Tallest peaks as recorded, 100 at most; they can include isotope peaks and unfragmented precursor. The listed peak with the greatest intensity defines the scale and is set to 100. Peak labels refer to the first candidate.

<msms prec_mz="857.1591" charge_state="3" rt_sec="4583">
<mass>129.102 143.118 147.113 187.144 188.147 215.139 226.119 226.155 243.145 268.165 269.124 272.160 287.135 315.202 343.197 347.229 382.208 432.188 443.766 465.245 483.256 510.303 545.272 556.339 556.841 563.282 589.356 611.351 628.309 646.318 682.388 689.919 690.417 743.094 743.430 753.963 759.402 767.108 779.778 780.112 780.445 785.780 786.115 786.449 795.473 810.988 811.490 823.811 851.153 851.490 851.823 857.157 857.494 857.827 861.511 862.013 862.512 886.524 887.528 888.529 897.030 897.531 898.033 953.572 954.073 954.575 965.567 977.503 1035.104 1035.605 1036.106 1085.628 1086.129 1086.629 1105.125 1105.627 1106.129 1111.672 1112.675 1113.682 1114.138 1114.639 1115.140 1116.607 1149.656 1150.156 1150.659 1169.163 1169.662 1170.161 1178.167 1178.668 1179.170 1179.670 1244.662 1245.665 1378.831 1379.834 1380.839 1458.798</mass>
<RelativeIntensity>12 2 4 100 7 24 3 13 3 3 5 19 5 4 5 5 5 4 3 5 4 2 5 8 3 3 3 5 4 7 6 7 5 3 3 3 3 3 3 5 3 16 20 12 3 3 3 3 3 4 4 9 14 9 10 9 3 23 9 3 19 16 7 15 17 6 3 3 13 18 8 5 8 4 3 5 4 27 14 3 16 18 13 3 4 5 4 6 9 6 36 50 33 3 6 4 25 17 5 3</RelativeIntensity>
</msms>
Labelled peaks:
- a2, 187.144
- y23^2 13C, 1178.668
- y23^2, 1178.167
- y23^2 13C2, 1179.170
- y10, 1111.672
- y13, 1378.831
- b2, 215.139
- y8, 886.524
- y23^3 13C, 786.115
- y17^2, 897.030
- b3, 272.160
- y19^2 13C, 1035.605
- y21^2 13C, 1114.639
- y13 13C, 1379.834
- y18^2 13C, 954.073
- y21^2, 1114.138
- y17^2 13C, 897.531
- y23^3, 785.780
- y18^2, 953.572
- precursor^3 13C, 857.494
- y10 13C, 1112.675
- y21^2 13C2, 1115.140
- y19^2, 1035.104
- internal-KP, 226.155
- y1-H2O, 129.102
- y23^3 13C2, 786.449
- y16^2, 861.511
- y16^2 13C, 862.013
- y23-NH3^2, 1169.662
- precursor^3, 857.157
- y8 13C, 887.528
- precursor^3 13C2, 857.827
- y19^2 13C2, 1036.106
- y20^2 13C, 1086.129
- y10^2, 556.339
- a2 13C, 188.147
- y17^2 13C2, 898.033
- b7-H2O, 646.318
- y13^2, 689.919
- y18^2 13C2, 954.575
- y23-NH3^2 13C, 1170.161
- y23-H2O^2, 1169.163
- y3, 347.229
- y20^2, 1085.628
- y13 13C2, 1380.839
- internal-ATN-H2O, 269.124
- internal-ATN, 287.135
- b4, 343.197
- y13^2 13C, 690.417
- b5-H2O, 382.208
- y21-H2O^2 13C, 1105.627
- y22^2 13C, 1150.156
- y1, 147.113
- precursor-H2O^3 13C2, 851.823
- a4, 315.202
- precursor-H2O^3 13C, 851.490
- b6-H2O, 483.256
- y22^2 13C2, 1150.659
- y20^2 13C2, 1086.629
- y21-H2O^2 13C2, 1106.129
- y22^2, 1149.656
- y21-H2O^2, 1105.125
- y10^2 13C, 556.841
- precursor-H2O^3, 851.153
- b15, 1458.798
- internal-NK, 243.145
- y15^2, 810.988
- y16^2 13C2, 862.512
- y5, 589.356
- y15^2 13C, 811.490
- y8^2, 443.766
- y14^2, 753.963
- b8-H2O, 759.402
- y23^2 13C3, 1179.670
- y10 13C2, 1113.682
- y8 13C2, 888.529
- internal-PAV, 268.165
Sequence: TIGAGTYLATNKPAVPKPTVLETVK (prob. 99%)
Elemental formula: C117H197N29O35
Calculated mass: 2568.4527 Da
Precursor error: +1.1 ppm
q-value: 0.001
From protein: Uncharacterized protein (A0A0F7SNV9)
Protein positions: 29-53
Taxon: Phaffia rhodozyma
Order not fixed by the main ion series: T1-I2, P13-V15, P16-K17, P18-V20, L21-E22, T23-V24

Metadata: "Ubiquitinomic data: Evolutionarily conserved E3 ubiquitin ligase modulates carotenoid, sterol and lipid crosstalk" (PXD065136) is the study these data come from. The biological material was derived from Phaffia rhodozyma. The sample: strain: CBS 6938; genotype: wild type; material: cells; time: 12 h culture; extract: K-ε-GG ubiquitin remnant peptide enrichment. Proteins were subjected to digestion with trypsin. Fragmentation: HCD; instrument: Q Exactive HF-X.